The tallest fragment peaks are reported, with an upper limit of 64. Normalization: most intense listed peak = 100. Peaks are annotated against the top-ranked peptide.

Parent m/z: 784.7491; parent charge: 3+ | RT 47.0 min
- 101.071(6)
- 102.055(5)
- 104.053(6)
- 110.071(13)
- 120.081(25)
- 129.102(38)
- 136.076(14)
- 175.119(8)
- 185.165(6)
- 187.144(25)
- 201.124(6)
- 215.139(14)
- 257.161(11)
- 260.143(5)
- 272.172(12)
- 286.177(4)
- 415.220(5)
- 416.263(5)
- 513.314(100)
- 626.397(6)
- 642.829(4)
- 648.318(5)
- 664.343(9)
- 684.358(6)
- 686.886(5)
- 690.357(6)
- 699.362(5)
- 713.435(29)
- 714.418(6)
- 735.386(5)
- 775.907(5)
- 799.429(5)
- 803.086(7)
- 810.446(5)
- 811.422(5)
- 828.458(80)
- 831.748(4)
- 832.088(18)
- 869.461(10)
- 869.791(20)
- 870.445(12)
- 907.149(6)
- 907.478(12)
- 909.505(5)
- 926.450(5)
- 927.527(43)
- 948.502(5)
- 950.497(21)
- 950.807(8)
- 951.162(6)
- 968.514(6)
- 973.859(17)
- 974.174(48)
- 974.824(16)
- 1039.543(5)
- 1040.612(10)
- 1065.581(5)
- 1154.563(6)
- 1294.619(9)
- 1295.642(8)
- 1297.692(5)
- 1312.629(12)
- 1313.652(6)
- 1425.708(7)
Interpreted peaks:
* 104.053 = Imm-M
* 120.081 = Imm-F
* 175.119 = y1
* 187.144 = internal-TL-CO
* 201.124 = internal-SI
* 215.139 = internal-TL
* 257.161 = y5²⁺
* 260.143 = b2
* 415.220 = internal-LVDS
* 416.263 = y4
* 513.314 = y5
* 626.397 = y6
* 664.343 = b6
* 713.435 = y7
* 810.446 = y8-H2O
* 811.422 = b7
* 828.458 = y8
* 909.505 = y9-H2O
* 926.450 = b8
* 927.527 = y9
* 1039.543 = b9
* 1040.612 = y10
* 1154.563 = b10
* 1294.619 = b12-H2O
* 1312.629 = b12
* 1425.708 = b13
Putative peptide: MKTGFVFDLDGTLVDSIPGIAR
P(correct): 99%
Mods: none; Elemental formula: C106H170N26O32S; Theoretical neutral mass: 2351.2195 Da; Error: +2.5 ppm; Explained intensity: 54%; Cleavages seen: 14 of 21; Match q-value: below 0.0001; Neutral mass: 2351.225 Da; Stretches of unproven order: M1-K2, T3-V6, G11-T12, G19-A21

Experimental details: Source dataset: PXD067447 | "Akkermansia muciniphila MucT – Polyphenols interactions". The sample was prepared from Akkermansia muciniphila ATCC BAA-835. Proteolysis: trypsin. The peptide ions were fragmented by HCD; the mass spectrometer was Orbitrap Exploris 480.